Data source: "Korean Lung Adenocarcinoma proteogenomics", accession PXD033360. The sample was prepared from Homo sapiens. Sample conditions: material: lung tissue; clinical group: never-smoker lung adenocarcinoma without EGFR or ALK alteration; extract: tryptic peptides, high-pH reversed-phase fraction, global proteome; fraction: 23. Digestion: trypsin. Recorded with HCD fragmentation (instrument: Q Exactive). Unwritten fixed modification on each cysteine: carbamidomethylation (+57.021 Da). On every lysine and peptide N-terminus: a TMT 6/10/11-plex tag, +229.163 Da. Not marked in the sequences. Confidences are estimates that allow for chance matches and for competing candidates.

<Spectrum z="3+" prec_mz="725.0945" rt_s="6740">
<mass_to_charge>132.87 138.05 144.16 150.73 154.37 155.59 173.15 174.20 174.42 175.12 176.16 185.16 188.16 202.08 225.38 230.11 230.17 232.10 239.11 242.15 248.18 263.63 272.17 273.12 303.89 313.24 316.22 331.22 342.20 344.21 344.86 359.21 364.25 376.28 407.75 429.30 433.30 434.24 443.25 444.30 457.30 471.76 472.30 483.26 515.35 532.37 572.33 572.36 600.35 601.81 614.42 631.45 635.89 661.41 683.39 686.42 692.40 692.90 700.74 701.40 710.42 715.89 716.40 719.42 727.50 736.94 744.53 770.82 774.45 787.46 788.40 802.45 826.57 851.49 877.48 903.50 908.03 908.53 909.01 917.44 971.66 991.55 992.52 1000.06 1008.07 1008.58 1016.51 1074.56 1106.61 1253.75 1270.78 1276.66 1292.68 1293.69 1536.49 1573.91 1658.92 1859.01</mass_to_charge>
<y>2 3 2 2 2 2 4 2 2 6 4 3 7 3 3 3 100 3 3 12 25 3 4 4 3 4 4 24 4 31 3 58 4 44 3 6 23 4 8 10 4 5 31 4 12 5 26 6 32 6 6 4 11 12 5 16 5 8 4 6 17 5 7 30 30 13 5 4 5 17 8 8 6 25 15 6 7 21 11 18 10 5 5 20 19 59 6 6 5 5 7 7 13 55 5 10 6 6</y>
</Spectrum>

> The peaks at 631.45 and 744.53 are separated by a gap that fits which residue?
With a residue mass of 113.08, leucine or isoleucine (L/I) matches the gap of 113.08.

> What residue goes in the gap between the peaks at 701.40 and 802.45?
Spacing 101.05 -> threonine (T), residue mass 101.05.

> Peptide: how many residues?
Length: 15 residues.

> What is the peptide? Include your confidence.
EIQTTTGNQQVLVRK
Chance of being right: 99%

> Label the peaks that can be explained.
whole tag 230.17; int. TGN 273.12; a1 331.22; b1 359.21; y4-NH3++ 364.25; y1 376.28; a2 444.30; b2 472.30; y2-NH3 515.35; a3 572.36; b3 600.35; y3-NH3 614.42; y3 631.45; y9++ 635.89; b4-H2O 683.39; y10++ 686.42; b4 701.40; parent-NH3+++ 719.42; y4-NH3 727.50; y11++ 736.94; y4 744.53; a5 774.45; y12++ 787.46; b5 802.45; y5-NH3 826.57; y13++ 851.49; b6 903.50; y14++ 908.03; y6 971.66; b8 1074.56; y9-NH3 1253.75; y9 1270.78; y12 1573.91

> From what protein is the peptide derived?
Retinol dehydrogenase 11 (RDH11, Q8TC12), residues 84 to 98.

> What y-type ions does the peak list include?
y1, y3, y4, y6, y9, y10, y11, y12, y13 and y14.